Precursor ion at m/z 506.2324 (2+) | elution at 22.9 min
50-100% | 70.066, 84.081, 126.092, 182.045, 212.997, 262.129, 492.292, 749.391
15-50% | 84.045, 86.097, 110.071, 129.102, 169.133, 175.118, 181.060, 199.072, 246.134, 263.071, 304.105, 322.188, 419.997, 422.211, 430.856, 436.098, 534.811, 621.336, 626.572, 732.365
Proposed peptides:
1. DM[Oxidation]QEK[Acetyl]FR (confident, 99%)
Modifications: oxidation on M2 and acetylation on K5
Elemental formula: C42H66N12O15S
Calculated mass: 1010.4491 Da
Mass error: +1.1 ppm
Bonds covered: 5 of 6
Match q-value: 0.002
Protein match: Isochorismatase domain-containing protein 2 (ISOC2, Q96AB3)
Neutral mass: 1010.450 Da
Cleavage: one end was not made by the enzyme
Peak annotations: y1 175.118, y2 322.188, y3 492.292, y4 621.336, y5 749.391, b2 263.071, y5-17 732.365, b2-64 199.072, immonium E-18 84.045, immonium K(ac)-17 126.092

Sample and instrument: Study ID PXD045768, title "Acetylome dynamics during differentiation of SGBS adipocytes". The biological source of the sample is Homo sapiens. Experimental condition: strain: SGBS; material: differentiating adipocytes (cells); treatment: adipogenic differentiation; extract: acetyl-lysine immunoaffinity enriched peptides. The digestion used trypsin. Instrument of acquisition: Q Exactive HF.